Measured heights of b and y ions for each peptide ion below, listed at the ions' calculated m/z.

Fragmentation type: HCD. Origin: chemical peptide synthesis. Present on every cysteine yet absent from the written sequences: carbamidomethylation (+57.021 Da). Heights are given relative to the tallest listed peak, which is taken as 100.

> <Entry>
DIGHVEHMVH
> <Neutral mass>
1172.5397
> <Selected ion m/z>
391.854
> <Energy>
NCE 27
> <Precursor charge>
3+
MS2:
156.077 = 100.0 y1, 229.118 = 5.3 b2, 255.145 = 7.8 y2, 386.186 = 8.0 y3, 444.711 = 5.6 y7 2+,
473.222 = 41.7 y8 2+, 523.245 = 3.2 y4, 529.764 = 2.8 y9 2+, 652.287 = 7.3 y5, 751.356 = 9.8 y6

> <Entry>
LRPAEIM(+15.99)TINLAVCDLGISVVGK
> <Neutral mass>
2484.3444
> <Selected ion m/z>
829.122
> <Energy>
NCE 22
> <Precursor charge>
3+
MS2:
147.113 = 12.0 y1, 204.134 = 40.7 y2, 270.192 = 7.6 b2, 303.203 = 24.1 y3, 402.271 = 11.7 y4,
464.750 = 11.7 b8 2+, 489.303 = 36.8 y5, 521.292 = 8.4 b9 2+, 524.279 = 18.0 y10 2+, 573.813 = 20.1 y11 2+,
578.313 = 46.9 b10 2+, 602.387 = 9.1 y6, 634.855 = 89.9 b11 2+, 659.409 = 37.6 y7, 670.374 = 100.0 b12 2+,
719.908 = 53.2 b13 2+, 722.895 = 56.9 y14 2+, 799.923 = 16.2 b14 2+, 827.444 = 10.6 b7, 857.437 = 19.8 b15 2+,
887.520 = 29.9 y9, 913.979 = 18.8 b16 2+, 928.492 = 7.3 b8, 942.490 = 20.7 b17 2+, 999.032 = 27.4 b18 2+,
1042.548 = 10.2 b19 2+, 1047.550 = 77.1 y10, 1108.587 = 7.7 y21 2+, 1141.616 = 26.4 b21 2+, 1146.619 = 65.2 y11,
1217.656 = 50.2 y12, 1268.703 = 12.3 b11, 1339.740 = 7.5 b12, 1438.809 = 7.7 b13, 1444.783 = 22.9 y14

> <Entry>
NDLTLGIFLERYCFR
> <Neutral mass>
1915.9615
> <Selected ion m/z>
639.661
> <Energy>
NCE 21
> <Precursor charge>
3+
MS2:
230.077 = 27.7 b2, 343.161 = 23.8 b3, 444.209 = 11.5 b4, 522.258 = 3.0 y7 2+, 557.293 = 2.6 b5,
595.792 = 9.0 y8 2+, 614.314 = 2.7 b6, 652.334 = 5.0 y9 2+, 680.845 = 65.8 y10 2+, 737.387 = 52.7 y11 2+,
787.911 = 100.0 y12 2+, 844.453 = 61.1 y13 2+, 901.967 = 8.1 y14 2+

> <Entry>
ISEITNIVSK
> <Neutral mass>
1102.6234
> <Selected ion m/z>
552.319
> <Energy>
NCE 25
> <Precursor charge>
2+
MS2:
147.113 = 3.5 y1, 201.123 = 53.9 b2, 234.145 = 17.7 y2, 330.166 = 28.4 b3, 331.198 = 2.5 y6 2+,
333.213 = 10.7 y3, 387.740 = 1.6 y7 2+, 443.250 = 12.8 b4, 446.297 = 4.6 y4, 452.261 = 4.8 y8 2+,
495.777 = 9.8 y9 2+, 544.298 = 2.4 b5, 560.340 = 14.9 y5, 658.341 = 3.1 b6, 661.388 = 74.1 y6,
771.425 = 3.1 b7, 774.472 = 52.5 y7, 870.493 = 2.3 b8, 903.515 = 92.7 y8, 957.525 = 0.7 b9,
990.547 = 100.0 y9

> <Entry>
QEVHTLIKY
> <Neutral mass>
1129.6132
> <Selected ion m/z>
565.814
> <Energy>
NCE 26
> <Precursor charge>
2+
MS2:
182.081 = 37.9 y1, 258.108 = 26.1 b2, 310.176 = 100.0 y2, 354.687 = 2.6 b6 2+, 357.177 = 10.5 b3,
387.729 = 10.8 y6 2+, 411.229 = 4.6 b7 2+, 423.260 = 10.0 y3, 437.263 = 10.1 y7 2+, 475.277 = 30.6 b8 2+,
494.236 = 8.5 b4, 501.785 = 4.8 y8 2+, 536.344 = 11.1 y4, 595.283 = 10.7 b5, 637.392 = 22.0 y5,
708.367 = 36.7 b6, 774.451 = 32.0 y6, 821.452 = 98.0 b7, 873.519 = 32.4 y7, 949.547 = 6.3 b8,
1002.562 = 5.6 y8

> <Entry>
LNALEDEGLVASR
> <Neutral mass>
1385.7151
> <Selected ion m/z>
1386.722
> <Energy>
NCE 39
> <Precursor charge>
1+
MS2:
175.119 = 50.1 y1, 228.134 = 51.5 b2, 262.151 = 13.1 y2, 299.171 = 85.3 b3, 333.188 = 13.9 y3,
412.255 = 8.5 b4, 432.257 = 11.9 y4, 541.298 = 5.0 b5, 545.341 = 8.5 y5, 602.362 = 55.2 y6,
656.325 = 4.1 b6, 731.405 = 100.0 y7, 842.389 = 6.4 b8, 846.432 = 19.9 y8, 1159.595 = 5.0 y11

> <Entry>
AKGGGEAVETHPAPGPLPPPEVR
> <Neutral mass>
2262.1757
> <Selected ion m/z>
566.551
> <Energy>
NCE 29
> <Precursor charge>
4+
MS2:
175.119 = 1.2 y1, 200.139 = 2.4 b2, 250.645 = 1.0 y4 2+, 274.187 = 4.4 y2, 286.145 = 0.8 b7 2+,
299.171 = 11.2 y5 2+, 347.698 = 39.8 y6 2+, 404.240 = 0.6 y7 2+, 500.283 = 9.4 y4, 519.254 = 1.5 b11 2+,
567.781 = 0.7 b12 2+, 571.283 = 1.7 b7, 597.336 = 28.4 y5, 603.299 = 9.9 b13 2+, 651.826 = 0.8 b14 2+,
670.352 = 1.0 b8, 680.336 = 100.0 b15 2+, 694.388 = 53.9 y6, 728.863 = 2.6 b16 2+, 785.405 = 28.1 b17 2+,
799.394 = 2.3 b9, 807.472 = 1.1 y7, 900.442 = 0.6 b10, 995.505 = 0.6 b21 2+, 1037.501 = 4.3 b11,
1205.591 = 5.7 b13, 1359.665 = 0.6 b15